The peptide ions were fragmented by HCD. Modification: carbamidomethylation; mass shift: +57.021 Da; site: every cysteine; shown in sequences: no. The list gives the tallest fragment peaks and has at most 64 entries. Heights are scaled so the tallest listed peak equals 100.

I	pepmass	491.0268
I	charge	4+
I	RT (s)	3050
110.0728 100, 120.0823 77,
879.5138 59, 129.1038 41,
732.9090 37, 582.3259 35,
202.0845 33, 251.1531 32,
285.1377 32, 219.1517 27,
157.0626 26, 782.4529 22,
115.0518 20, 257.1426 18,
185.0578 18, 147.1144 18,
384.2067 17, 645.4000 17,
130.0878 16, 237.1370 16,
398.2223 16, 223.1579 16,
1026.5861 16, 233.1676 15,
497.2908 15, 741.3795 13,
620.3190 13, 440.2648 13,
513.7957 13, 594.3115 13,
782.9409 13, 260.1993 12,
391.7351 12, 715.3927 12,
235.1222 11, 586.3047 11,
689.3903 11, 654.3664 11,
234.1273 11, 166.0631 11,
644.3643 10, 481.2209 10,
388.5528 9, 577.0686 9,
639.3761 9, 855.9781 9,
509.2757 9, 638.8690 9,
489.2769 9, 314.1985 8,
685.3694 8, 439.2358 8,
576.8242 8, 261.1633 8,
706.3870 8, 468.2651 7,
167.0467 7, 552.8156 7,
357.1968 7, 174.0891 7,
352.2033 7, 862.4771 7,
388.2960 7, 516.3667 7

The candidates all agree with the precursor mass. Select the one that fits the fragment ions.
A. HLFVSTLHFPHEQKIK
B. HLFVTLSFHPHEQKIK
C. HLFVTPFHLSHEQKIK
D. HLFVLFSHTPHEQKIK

Option A.

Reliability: 99%
Assigned peaks: y1 (147.11), y2 (260.20), y3 (388.30), y5 (645.40), y6 (782.45), y6^2+ (391.74), y7 (879.51), y7^2+ (440.26), y8 (1026.59), y8^2+ (513.80), y9^2+ (582.33), y9^3+ (388.55), y10^2+ (638.87), y11^2+ (689.39), y12^2+ (732.91), y14^2+ (855.98), b2 (251.15), b3 (398.22), b4 (497.29), b6 (685.37), b8^2+ (468.27), y1-H2O (129.10), y1-NH3 (130.09), y5-H2O^2+ (314.20), a2 (223.16), precursor^3+ (654.37), int(LF-CO) (233.17), int(PH) (235.12), int(HF-CO) (257.14), int(LF) (261.16), int(HF) (285.14), int(TLH) (352.20), int(STLH) (439.24), int(PHEQK) (620.32), Imm-H (110.07), Imm-F (120.08), y10^2+ isotope (639.38)